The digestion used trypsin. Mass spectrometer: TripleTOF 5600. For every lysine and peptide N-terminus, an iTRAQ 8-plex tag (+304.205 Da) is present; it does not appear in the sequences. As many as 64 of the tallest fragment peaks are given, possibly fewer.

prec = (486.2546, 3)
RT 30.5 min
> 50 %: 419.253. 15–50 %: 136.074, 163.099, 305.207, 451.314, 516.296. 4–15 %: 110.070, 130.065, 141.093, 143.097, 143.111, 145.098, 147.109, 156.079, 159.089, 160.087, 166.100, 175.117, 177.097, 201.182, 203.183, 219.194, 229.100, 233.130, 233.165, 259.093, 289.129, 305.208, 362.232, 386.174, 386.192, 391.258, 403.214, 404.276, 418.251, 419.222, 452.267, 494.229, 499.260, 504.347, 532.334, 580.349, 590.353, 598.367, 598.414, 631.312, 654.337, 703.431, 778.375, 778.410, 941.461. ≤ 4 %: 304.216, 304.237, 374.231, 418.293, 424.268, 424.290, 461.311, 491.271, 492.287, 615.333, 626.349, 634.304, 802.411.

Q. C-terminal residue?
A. R (arginine).

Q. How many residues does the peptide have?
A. It has 9 residues.

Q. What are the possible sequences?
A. {"NPYFDIPMR": "99%"}

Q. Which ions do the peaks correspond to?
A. immonium Y (136.074), y1 (175.117), y2-NH3 (289.129), y3-NH3 (386.192), a1 (391.258), y3 (403.214), b1 (419.253), y4-NH3 (499.260), y4 (516.296), y5 (631.312), y6 (778.375), b5 (941.461)

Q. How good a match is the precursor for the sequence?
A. The theoretical m/z is 486.2569, which gives an error of -4.6 ppm.